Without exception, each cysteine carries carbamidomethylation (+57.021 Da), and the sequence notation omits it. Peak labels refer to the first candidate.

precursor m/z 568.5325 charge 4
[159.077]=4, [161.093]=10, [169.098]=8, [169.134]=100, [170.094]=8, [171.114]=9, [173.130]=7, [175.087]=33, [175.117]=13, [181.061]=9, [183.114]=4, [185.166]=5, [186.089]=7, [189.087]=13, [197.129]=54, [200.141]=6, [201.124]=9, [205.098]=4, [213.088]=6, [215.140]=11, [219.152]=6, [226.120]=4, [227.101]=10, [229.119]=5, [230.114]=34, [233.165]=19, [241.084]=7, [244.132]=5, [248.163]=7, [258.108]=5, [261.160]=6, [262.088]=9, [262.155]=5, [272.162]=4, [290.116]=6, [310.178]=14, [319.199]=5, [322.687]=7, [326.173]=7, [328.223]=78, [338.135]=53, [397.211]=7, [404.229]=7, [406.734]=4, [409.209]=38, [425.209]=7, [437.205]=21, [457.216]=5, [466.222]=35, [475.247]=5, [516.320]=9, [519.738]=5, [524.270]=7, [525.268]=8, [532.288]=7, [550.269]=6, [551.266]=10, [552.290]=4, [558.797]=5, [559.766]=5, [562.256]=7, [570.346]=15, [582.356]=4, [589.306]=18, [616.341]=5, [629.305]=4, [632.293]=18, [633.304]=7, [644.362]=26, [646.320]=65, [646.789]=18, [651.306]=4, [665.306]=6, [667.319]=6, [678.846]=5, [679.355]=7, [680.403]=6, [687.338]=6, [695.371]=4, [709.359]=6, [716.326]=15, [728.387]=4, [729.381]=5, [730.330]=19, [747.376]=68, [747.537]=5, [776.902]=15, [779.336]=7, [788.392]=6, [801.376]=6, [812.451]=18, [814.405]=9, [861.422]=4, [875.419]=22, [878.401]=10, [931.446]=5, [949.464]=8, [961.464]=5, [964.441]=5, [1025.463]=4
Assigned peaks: nothing assigned
Rank 1: no peptide assigned

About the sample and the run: enzyme=trypsin. The instrument was Orbitrap Exploris 240, and the fragmentation method was HCD.